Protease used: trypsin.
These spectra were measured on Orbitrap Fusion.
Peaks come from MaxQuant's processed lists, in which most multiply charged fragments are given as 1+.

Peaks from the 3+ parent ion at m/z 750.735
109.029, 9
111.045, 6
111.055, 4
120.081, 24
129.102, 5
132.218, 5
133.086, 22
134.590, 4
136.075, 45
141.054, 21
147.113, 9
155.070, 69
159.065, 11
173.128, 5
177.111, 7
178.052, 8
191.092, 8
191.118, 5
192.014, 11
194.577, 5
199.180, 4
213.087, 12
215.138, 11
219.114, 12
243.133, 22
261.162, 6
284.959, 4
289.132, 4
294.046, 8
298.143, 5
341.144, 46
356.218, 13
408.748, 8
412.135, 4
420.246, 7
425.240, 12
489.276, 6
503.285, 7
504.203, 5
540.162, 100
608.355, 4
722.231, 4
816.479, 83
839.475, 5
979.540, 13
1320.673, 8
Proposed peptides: {"IELFLDSIPDQYPSLVTTAK": "probable, 90%"}
PTMs: none
Chemical formula: C104H164N22O33
Matched intensity: 42%
Bonds covered: 7 of 19
Observed mass: 2249.183 Da
Peak annotations: y1 147.113 | y4 420.246 | y8 816.479 | y8++ 408.748 | y9 979.540 | b2 243.133 | b3 356.218 | b4 503.285 | y1-H2O 129.102 | a2 215.138 | internal PDQ 341.144 | immonium F 120.081 | immonium Y 136.075